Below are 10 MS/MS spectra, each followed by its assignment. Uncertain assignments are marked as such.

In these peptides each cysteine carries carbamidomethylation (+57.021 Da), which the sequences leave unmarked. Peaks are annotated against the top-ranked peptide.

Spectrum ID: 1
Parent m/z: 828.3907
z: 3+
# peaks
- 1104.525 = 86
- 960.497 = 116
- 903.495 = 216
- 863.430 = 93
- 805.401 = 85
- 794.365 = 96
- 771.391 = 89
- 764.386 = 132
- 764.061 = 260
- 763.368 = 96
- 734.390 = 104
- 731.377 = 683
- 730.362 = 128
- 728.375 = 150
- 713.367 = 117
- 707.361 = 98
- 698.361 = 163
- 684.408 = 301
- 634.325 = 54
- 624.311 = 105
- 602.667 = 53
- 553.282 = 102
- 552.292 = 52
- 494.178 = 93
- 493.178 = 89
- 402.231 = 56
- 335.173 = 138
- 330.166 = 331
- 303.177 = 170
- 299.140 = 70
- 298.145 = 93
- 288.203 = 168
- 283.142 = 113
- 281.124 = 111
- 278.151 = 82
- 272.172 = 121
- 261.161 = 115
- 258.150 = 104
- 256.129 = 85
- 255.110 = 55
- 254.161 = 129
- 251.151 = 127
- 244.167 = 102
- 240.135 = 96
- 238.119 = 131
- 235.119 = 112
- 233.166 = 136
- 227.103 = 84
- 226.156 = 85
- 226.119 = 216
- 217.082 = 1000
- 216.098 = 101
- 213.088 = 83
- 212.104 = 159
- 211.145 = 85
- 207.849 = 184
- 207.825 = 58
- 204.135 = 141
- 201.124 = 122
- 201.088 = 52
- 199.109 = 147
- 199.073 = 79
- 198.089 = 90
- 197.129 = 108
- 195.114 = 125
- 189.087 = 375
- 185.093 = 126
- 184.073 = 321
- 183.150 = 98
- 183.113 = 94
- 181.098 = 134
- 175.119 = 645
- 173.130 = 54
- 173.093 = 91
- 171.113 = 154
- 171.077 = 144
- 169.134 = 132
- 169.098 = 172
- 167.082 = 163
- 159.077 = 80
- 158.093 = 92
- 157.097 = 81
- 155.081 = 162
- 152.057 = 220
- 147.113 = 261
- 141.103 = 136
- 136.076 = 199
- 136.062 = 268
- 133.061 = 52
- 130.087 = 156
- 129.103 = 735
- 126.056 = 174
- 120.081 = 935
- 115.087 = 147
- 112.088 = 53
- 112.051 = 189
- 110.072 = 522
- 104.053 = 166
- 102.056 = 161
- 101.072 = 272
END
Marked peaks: [(147.113, "y1"), (634.325, "y6"), (731.377, "y7"), (217.082, "b2"), (330.166, "b3"), (129.103, "y1-H2O"), (130.087, "y1-NH3"), (201.124, "y2-NH3"), (713.367, "y7-H2O"), (199.073, "b2-H2O"), (189.087, "a2"), (102.056, "immonium E"), (104.053, "immonium M"), (110.072, "immonium H"), (120.081, "immonium F")]
Ranked matches:
* SELFAASSAVHPTTATT(ph)PPTMSAK (0.20)
* SELFAASSAVHPTTAT(ph)TPPTMSAK (0.15)
* SELFAASSAVHPTT(ph)ATTPPTMSAK (0.10)
* SELFAASSAVHPT(ph)TATTPPTMSAK (0.10)
* other (0.45)
The fragments leave the site open.
Neutral mass: 2482.150 Da

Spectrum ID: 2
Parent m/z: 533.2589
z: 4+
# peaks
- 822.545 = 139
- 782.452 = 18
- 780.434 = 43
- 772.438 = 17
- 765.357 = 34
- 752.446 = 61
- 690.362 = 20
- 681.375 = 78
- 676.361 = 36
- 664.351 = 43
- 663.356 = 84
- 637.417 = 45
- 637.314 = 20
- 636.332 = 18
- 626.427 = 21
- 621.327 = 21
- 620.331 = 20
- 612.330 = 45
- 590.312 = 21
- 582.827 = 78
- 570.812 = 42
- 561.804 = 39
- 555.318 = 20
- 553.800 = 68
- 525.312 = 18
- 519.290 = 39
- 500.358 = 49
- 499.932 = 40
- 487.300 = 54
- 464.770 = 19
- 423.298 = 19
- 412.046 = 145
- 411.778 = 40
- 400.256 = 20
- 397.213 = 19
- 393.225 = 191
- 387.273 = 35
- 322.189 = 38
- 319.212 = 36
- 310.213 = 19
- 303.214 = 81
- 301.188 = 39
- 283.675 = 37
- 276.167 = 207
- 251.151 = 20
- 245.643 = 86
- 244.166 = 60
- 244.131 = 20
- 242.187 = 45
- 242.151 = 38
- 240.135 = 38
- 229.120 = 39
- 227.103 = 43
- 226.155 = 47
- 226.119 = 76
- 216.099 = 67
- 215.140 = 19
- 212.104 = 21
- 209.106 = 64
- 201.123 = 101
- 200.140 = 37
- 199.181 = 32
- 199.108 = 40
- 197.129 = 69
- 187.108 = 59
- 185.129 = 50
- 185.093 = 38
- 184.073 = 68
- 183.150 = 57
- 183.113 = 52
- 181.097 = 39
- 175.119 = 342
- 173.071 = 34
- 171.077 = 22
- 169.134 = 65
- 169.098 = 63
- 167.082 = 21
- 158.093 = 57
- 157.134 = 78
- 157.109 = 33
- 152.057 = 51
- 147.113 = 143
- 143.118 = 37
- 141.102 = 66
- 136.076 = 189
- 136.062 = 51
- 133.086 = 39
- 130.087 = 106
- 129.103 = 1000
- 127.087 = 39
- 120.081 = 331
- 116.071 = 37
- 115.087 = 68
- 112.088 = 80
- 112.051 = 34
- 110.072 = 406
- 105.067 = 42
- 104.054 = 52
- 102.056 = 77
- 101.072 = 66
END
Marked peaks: [(175.119, "y1"), (303.214, "y2"), (487.300, "y4"), (772.438, "y7"), (464.770, "y8^2"), (570.812, "y10^2"), (209.106, "b2"), (322.189, "b3"), (393.225, "b4"), (245.643, "b5^2"), (637.314, "b6"), (157.109, "y1-H2O"), (158.093, "y1-NH3"), (561.804, "y10-H2O^2"), (612.330, "y11-H3PO4^2"), (104.054, "immonium M"), (110.072, "immonium H"), (112.088, "immonium R-NH3")]
Ranked matches:
* HALAPM(ox)ATT(ph)PDRPTSPSKR (0.90)
* HALAPM(ox)AT(ph)TPDRPTSPSKR (0.05)
The fragments leave the site open.
Precursor error: -1.1 ppm
Neutral mass: 2129.006 Da
Stretches of unproven order: H1-A2, A7-T9, P10-D11, P13-S15, P16-S17

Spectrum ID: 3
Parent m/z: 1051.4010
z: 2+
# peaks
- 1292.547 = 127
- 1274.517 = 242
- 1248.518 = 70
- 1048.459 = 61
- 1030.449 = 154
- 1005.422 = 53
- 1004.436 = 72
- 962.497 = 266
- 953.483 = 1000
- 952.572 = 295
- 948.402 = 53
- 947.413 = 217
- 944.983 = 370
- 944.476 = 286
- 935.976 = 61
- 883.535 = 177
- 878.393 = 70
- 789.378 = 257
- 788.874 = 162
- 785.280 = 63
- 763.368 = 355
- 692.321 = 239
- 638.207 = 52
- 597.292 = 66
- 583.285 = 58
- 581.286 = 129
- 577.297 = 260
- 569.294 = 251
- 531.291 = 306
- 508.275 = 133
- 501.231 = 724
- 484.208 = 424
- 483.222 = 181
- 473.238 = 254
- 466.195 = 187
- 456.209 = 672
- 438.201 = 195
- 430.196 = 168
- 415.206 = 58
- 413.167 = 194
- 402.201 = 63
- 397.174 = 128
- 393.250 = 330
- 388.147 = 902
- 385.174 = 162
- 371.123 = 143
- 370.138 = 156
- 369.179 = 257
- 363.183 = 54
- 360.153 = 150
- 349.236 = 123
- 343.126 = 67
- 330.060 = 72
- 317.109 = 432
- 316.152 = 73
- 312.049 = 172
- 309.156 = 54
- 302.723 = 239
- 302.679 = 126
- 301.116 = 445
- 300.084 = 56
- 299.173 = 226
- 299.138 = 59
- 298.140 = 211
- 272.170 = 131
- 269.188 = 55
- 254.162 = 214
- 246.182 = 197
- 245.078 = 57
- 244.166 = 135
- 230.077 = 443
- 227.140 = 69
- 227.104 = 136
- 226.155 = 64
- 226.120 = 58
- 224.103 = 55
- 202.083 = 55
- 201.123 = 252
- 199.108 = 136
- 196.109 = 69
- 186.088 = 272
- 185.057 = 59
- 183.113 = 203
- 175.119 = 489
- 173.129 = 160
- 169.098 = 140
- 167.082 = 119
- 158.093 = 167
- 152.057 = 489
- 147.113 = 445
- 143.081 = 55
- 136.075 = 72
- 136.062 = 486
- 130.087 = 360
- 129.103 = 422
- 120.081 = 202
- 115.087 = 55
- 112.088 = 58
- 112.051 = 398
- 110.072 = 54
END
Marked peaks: [(147.113, "y1"), (246.182, "y2"), (393.250, "y3"), (508.275, "y4"), (201.123, "b2"), (316.152, "b3"), (430.196, "b4"), (501.231, "b5"), (129.103, "y1-H2O"), (130.087, "y1-NH3"), (577.297, "y5-H3PO4"), (692.321, "y6-H3PO4"), (763.368, "y7-H3PO4"), (878.393, "y8-H3PO4"), (183.113, "b2-H2O"), (298.140, "b3-H2O"), (413.167, "b4-NH3"), (483.222, "b5-H2O"), (484.208, "b5-NH3"), (597.292, "b6-NH3"), (173.129, "a2"), (402.201, "a4"), (473.238, "a5"), (299.173, "int. NAI"), (301.116, "int. DNA"), (317.109, "int. SDN"), (388.147, "int. SDNA"), (120.081, "immonium F")]
Ranked matches:
* LSDNAIDETS(ph)DADS(ph)DFVK (0.85)
* LSDNAIDET(ph)SDADS(ph)DFVK (0.15)
The fragments leave the site open.
Precursor error: +2.9 ppm
Neutral mass: 2100.787 Da
Stretches of unproven order: L1-S2, I6-S14

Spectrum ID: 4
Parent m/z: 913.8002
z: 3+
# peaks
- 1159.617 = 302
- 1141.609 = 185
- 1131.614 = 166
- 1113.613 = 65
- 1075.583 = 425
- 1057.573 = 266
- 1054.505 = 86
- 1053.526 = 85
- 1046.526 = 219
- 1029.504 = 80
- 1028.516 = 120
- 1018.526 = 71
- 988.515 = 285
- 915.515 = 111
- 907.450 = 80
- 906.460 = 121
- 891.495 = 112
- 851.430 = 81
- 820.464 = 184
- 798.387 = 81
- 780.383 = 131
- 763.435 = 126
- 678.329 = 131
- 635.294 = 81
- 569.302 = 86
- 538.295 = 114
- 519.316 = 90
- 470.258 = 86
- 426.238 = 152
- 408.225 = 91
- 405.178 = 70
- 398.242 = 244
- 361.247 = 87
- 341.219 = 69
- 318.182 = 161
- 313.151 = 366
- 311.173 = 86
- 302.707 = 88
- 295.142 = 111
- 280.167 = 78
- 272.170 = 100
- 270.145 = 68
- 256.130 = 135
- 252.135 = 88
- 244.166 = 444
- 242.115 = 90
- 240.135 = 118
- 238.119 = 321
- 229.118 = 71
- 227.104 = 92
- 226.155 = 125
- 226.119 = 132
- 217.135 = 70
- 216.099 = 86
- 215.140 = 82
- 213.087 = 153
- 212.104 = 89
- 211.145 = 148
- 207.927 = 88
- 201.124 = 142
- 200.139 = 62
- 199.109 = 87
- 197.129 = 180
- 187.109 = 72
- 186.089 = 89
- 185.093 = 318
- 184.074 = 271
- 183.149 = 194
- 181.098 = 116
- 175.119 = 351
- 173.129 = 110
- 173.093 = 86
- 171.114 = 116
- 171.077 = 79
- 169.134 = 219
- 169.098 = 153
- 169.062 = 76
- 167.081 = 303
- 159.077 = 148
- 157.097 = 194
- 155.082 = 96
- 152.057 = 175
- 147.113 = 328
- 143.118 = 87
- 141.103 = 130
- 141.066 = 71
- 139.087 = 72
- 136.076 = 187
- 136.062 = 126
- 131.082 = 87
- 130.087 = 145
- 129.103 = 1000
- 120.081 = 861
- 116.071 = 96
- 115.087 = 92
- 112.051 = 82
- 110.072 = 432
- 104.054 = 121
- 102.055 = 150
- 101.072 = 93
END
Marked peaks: [(147.113, "y1"), (361.247, "y3"), (519.316, "y5"), (763.435, "y7"), (820.464, "y8"), (891.495, "y9"), (1075.583, "y11"), (538.295, "y11^2"), (678.329, "b6"), (1046.526, "b10"), (1159.617, "b11"), (129.103, "y1-H2O"), (130.087, "y1-NH3"), (1057.573, "y11-H2O"), (171.077, "b2-H2O"), (242.115, "b3-H2O"), (1028.516, "b10-H2O"), (1029.504, "b10-NH3"), (1141.609, "b11-H2O"), (988.515, "b21-H3PO4^2"), (1131.614, "a11"), (216.099, "int. SAG"), (226.119, "int. AGP"), (238.119, "int. PSA-H2O"), (256.130, "int. PSA"), (313.151, "int. PSAG"), (120.081, "immonium F")]
Ranked matches:
* TSAFRDPLSALPS(ph)AGLPSAGPFSATLK (0.90)
Precursor error: +3.9 ppm
Neutral mass: 2738.379 Da
Stretches of unproven order: T1-D6, P7-A10, P12-L16, P17-S18, P21-F22, S23-A24, T25-L26

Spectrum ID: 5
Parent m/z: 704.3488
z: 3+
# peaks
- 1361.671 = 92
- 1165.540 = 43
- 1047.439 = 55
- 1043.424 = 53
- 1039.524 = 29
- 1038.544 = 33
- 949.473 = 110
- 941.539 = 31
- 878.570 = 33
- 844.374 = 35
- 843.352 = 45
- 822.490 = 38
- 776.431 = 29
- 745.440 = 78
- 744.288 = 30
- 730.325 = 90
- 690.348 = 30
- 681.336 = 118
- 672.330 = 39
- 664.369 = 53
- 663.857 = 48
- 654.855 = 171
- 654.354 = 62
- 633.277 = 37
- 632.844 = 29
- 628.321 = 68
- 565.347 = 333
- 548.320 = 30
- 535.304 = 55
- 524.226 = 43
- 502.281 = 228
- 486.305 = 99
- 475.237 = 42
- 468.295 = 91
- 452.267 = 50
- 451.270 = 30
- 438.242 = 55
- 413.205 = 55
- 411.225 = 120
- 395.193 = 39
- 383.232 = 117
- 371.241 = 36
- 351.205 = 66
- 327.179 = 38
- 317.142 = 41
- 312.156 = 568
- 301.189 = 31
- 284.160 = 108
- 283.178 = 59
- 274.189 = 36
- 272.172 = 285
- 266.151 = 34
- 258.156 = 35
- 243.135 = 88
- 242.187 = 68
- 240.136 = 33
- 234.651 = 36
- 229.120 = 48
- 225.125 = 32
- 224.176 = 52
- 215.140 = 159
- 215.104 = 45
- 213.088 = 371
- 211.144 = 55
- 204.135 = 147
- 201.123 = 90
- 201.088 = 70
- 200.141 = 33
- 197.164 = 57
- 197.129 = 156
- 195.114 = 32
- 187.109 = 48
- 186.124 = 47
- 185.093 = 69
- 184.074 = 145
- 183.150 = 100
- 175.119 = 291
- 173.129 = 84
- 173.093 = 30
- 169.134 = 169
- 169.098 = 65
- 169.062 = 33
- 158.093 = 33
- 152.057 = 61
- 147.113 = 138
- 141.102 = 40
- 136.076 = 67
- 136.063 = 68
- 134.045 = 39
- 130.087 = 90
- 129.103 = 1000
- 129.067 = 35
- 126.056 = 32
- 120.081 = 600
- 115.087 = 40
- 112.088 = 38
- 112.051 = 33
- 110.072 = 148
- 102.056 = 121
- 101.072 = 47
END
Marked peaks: [(175.119, "y1"), (274.189, "y2"), (502.281, "y4"), (1047.439, "y9"), (524.226, "y9^2"), (730.325, "y13^2"), (242.187, "b2"), (158.093, "y1-NH3"), (628.321, "y6-H3PO4"), (949.473, "y9-H3PO4"), (475.237, "y9-H3PO4^2"), (1165.540, "y11-H3PO4"), (1361.671, "y13-H3PO4"), (681.336, "y13-H3PO4^2"), (224.176, "b2-H2O"), (102.056, "immonium E"), (110.072, "immonium H"), (112.088, "immonium R-NH3")]
Ranked matches:
* KLPDVVPVSEPSHGS(ph)PMVR (0.75)
* KLPDVVPVSEPS(ph)HGSPMVR (0.15)
The fragments leave the site open.
Neutral mass: 2110.025 Da

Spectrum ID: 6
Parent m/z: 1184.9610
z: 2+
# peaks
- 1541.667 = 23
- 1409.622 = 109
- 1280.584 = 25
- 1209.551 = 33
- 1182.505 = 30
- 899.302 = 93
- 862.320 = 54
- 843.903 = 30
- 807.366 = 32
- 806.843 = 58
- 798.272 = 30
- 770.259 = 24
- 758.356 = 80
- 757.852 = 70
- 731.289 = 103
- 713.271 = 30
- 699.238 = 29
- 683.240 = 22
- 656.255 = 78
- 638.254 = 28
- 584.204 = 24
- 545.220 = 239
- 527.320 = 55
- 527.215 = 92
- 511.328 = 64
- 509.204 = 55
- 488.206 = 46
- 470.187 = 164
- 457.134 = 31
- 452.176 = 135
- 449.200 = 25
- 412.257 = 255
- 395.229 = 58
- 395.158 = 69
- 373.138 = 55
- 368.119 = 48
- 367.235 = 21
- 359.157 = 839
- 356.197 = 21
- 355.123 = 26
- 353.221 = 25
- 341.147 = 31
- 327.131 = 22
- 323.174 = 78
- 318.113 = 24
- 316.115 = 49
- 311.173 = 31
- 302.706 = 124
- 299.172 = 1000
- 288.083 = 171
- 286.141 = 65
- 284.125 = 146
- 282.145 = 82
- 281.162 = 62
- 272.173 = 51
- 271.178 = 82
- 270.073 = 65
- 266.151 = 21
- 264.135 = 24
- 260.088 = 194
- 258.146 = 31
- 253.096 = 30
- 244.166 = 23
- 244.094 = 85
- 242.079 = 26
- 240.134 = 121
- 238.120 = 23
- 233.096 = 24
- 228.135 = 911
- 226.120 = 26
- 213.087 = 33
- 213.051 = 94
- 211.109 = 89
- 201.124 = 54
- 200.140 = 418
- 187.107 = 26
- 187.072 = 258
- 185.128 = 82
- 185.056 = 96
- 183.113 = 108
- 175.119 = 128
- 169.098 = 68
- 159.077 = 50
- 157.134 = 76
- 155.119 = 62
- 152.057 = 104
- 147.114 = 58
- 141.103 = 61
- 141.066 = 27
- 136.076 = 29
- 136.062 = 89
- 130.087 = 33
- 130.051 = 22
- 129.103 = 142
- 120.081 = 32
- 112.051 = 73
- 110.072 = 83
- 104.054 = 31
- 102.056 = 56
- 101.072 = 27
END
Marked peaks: [(457.134, "y4"), (228.135, "b2"), (299.172, "b3"), (412.257, "b4"), (511.328, "b5"), (1209.551, "b11"), (1280.584, "b12"), (1409.622, "b13"), (260.088, "y3-H3PO4"), (359.157, "y4-H3PO4"), (545.220, "y6-H3PO4"), (731.289, "y8-H3PO4"), (862.320, "y9-H3PO4"), (211.109, "b2-NH3"), (281.162, "b3-H2O"), (282.145, "b3-NH3"), (395.229, "b4-NH3"), (200.140, "a2"), (271.178, "a3"), (157.134, "int. LA-CO"), (159.077, "int. DA-CO"), (183.113, "int. VT-H2O"), (185.128, "int. LA"), (187.072, "int. DA"), (201.124, "int. VT"), (244.094, "int. GEG"), (253.096, "int. DH"), (286.141, "int. GEV"), (316.115, "int. DAE"), (318.113, "int. EMG"), (368.119, "int. DDH"), (373.138, "int. GEGE"), (102.056, "immonium E"), (104.054, "immonium M"), (110.072, "immonium H")]
Ranked matches:
* NLALVTDDHDDAEMGEGEVS(ph)DG (0.99)
Precursor error: +1.0 ppm
Neutral mass: 2367.907 Da
Stretches of unproven order: N1-L2, T6-D11, M14-E18, V19-G22

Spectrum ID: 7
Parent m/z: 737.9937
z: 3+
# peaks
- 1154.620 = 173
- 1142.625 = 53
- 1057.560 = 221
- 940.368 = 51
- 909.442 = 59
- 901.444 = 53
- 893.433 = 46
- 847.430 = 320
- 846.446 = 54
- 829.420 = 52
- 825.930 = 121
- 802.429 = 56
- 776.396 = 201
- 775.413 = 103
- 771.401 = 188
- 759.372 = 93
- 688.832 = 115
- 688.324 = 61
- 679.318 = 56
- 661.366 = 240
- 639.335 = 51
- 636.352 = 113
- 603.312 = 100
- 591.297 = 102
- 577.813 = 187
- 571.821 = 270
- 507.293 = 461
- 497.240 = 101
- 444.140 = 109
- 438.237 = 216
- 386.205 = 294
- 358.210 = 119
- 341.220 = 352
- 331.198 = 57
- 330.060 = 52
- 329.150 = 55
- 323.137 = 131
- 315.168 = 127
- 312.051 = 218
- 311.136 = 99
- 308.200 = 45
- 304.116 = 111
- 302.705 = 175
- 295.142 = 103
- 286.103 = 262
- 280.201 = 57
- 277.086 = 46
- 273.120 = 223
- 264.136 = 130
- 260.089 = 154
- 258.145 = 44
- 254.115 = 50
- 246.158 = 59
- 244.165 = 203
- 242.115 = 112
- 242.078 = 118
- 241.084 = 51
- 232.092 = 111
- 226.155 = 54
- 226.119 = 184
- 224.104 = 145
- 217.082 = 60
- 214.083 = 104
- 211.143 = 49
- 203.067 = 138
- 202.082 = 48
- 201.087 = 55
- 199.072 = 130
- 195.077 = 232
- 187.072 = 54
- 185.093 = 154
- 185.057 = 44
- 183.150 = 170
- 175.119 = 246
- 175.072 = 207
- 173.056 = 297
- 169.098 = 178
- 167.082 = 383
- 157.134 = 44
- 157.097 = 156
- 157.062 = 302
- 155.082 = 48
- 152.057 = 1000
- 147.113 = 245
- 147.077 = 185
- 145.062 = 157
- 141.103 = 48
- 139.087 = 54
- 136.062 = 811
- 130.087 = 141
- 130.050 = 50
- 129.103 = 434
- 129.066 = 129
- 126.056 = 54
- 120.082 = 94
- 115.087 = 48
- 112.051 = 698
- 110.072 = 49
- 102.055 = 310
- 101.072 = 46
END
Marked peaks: [(147.113, "y1"), (244.165, "y2"), (331.198, "y3"), (603.312, "y6"), (771.401, "y8"), (315.168, "b3"), (386.205, "b4"), (129.103, "y1-H2O"), (130.087, "y1-NH3"), (226.155, "y2-H2O"), (157.097, "y3-H2O^2"), (358.210, "a4"), (101.072, "immonium Q")]
Ranked matches:
* ISNAIPSPQQAS(ph)S(ph)PAGSQSPK (0.65)
* ISNAIPS(ph)PQQAS(ph)SPAGSQSPK (0.10)
* ISNAIPS(ph)PQQASS(ph)PAGSQSPK (0.10)
The fragments leave the site open.
Neutral mass: 2210.959 Da

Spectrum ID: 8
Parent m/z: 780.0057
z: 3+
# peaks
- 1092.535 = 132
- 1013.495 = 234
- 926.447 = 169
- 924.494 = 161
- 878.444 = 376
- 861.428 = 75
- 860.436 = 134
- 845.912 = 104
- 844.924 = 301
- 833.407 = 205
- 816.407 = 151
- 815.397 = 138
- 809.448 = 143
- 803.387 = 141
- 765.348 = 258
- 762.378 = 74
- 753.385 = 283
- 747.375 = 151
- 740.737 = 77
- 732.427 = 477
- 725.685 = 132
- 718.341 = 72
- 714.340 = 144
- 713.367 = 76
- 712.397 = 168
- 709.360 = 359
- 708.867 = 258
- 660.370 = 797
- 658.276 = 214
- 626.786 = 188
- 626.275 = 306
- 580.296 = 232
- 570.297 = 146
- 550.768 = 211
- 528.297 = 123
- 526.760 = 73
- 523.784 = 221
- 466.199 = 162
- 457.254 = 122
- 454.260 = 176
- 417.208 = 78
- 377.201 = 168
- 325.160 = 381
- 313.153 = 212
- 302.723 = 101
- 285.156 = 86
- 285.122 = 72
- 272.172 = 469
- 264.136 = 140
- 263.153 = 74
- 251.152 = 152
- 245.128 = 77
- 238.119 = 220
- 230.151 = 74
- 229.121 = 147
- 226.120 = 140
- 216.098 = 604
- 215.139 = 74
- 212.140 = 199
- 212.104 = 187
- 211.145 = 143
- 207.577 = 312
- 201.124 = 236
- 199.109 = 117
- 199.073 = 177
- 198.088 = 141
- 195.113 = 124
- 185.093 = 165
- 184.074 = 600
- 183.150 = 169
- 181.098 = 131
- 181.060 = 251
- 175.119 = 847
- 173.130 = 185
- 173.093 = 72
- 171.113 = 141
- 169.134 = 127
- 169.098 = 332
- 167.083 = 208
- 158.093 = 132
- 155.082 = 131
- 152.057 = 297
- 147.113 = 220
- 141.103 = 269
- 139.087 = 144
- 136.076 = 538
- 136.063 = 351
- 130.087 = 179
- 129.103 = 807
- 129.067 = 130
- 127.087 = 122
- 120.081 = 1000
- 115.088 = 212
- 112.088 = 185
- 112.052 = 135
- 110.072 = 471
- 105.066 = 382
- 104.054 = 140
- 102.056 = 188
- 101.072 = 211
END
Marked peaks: [(175.119, "y1"), (580.296, "y5"), (466.199, "y8^2"), (229.121, "b2"), (765.348, "b7"), (878.444, "b8"), (158.093, "y1-NH3"), (325.160, "y6-H3PO4^2"), (833.407, "y8-H3PO4"), (417.208, "y8-H3PO4^2"), (860.436, "b8-H2O"), (861.428, "b8-NH3"), (747.375, "b15-H3PO4^2"), (201.124, "a2"), (110.072, "immonium H"), (112.088, "immonium R-NH3")]
Ranked matches:
* LDLDGHNLPPS(ph)PAPSS(ph)PHNGR (0.70)
* LDLDGHNLPPS(ph)PAPS(ph)SPHNGR (0.15)
The fragments leave the site open.
Neutral mass: 2336.995 Da

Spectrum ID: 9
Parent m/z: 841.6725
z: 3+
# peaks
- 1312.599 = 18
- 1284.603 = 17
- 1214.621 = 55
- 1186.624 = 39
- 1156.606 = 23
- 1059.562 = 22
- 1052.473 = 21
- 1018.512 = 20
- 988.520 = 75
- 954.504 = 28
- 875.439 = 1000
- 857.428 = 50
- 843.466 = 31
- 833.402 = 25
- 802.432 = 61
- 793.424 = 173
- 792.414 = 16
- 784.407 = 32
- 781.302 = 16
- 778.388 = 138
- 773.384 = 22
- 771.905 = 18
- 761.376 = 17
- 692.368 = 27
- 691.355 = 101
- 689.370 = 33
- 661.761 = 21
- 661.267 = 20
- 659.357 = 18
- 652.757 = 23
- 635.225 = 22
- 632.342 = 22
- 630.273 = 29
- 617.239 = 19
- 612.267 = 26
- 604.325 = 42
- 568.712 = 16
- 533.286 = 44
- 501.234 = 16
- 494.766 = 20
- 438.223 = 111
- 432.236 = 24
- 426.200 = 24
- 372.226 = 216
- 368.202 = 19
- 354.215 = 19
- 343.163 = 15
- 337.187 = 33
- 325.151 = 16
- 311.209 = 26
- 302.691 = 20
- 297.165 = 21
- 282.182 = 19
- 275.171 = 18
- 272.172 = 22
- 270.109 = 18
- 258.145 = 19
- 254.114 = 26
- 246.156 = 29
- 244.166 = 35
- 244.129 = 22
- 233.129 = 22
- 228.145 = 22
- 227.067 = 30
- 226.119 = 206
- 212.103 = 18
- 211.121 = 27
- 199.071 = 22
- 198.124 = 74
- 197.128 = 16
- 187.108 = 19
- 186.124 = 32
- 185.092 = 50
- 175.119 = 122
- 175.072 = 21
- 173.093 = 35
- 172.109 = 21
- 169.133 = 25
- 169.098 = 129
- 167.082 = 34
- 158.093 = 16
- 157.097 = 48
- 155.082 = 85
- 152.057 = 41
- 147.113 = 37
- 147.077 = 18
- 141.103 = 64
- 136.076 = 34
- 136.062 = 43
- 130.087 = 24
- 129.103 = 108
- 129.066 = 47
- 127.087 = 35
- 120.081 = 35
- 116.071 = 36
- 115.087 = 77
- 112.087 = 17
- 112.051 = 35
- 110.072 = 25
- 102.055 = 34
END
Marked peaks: [(175.119, "y1"), (246.156, "y2"), (432.236, "y3"), (533.286, "y4"), (604.325, "y5"), (691.355, "y6"), (778.388, "y7"), (875.439, "y8"), (438.223, "y8^2"), (988.520, "y9"), (494.766, "y9^2"), (1059.562, "y10"), (1156.606, "y11"), (175.072, "b2"), (158.093, "y1-NH3"), (228.145, "y2-H2O"), (857.428, "y8-H2O"), (501.234, "b5-H3PO4"), (630.273, "b6-H3PO4"), (635.225, "b12-H3PO4^2"), (147.077, "a2"), (226.119, "int. GPA"), (270.109, "int. DGP"), (282.182, "int. PAL"), (343.163, "int. PSSA"), (102.055, "immonium E"), (112.087, "immonium R-NH3")]
Ranked matches:
* SSS(ph)KEES(ph)ENGDGPALPSSATWAR (0.75)
* SS(ph)SKEES(ph)ENGDGPALPSSATWAR (0.10)
* S(ph)SSKEES(ph)ENGDGPALPSSATWAR (0.10)
The fragments leave the site open.
Neutral mass: 2521.996 Da

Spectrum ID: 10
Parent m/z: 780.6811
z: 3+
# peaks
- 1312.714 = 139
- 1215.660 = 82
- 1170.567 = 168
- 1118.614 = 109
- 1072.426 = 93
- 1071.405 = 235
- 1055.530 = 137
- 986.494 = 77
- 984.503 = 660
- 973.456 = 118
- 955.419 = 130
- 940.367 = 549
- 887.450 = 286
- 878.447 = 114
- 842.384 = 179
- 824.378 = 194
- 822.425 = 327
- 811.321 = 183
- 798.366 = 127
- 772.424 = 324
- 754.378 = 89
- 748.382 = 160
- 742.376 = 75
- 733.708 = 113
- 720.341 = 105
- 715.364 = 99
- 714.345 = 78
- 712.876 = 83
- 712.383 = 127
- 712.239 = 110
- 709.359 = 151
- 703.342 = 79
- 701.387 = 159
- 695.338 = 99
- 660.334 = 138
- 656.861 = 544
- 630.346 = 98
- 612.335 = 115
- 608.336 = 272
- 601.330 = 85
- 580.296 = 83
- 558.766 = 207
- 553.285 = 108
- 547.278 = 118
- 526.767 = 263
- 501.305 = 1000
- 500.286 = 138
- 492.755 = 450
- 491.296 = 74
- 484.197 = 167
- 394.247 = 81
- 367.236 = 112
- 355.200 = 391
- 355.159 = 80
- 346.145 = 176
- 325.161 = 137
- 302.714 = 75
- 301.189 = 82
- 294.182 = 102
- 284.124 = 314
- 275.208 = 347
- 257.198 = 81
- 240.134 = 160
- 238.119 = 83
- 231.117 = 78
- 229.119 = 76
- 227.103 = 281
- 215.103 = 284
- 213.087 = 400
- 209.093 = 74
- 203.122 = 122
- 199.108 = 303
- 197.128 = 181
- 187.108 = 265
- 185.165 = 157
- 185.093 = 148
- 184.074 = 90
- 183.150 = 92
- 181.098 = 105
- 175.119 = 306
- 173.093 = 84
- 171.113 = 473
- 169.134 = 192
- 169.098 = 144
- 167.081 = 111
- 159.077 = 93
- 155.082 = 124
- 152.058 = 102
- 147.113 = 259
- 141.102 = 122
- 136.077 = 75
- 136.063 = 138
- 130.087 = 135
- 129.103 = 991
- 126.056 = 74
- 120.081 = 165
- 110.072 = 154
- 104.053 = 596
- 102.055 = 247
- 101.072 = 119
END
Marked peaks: [(147.113, "y1"), (275.208, "y2"), (501.305, "y4"), (630.346, "y5"), (701.387, "y6"), (772.424, "y7"), (887.450, "y8"), (984.503, "y9"), (492.755, "y9^2"), (1055.530, "y10"), (1170.567, "y11"), (301.189, "b3"), (811.321, "b7"), (940.367, "b8"), (1071.405, "b9"), (129.103, "y1-H2O"), (130.087, "y1-NH3"), (257.198, "y2-H2O"), (612.335, "y5-H2O"), (842.384, "b8-H3PO4"), (284.124, "int. DAP"), (346.145, "int. MVD"), (355.200, "int. PEK"), (102.055, "immonium E"), (104.053, "immonium M")]
Ranked matches:
* KATS(ph)EDVEMVDAPDAAEPEKK (0.90)
* KAT(ph)SEDVEMVDAPDAAEPEKK (0.05)
The fragments leave the site open.
Precursor error: -1.1 ppm
Neutral mass: 2339.021 Da
Stretches of unproven order: K1-T3, S4-V7, P18-E19

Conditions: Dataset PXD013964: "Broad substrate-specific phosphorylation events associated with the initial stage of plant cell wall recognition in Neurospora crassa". Organism of origin: Neurospora crassa. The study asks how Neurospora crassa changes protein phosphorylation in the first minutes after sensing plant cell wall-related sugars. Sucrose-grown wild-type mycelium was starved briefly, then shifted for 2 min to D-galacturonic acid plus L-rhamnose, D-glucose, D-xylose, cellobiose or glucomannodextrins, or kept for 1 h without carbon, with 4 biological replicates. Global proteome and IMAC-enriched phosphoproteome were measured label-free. Digest: trypsin. MS used: Q Exactive.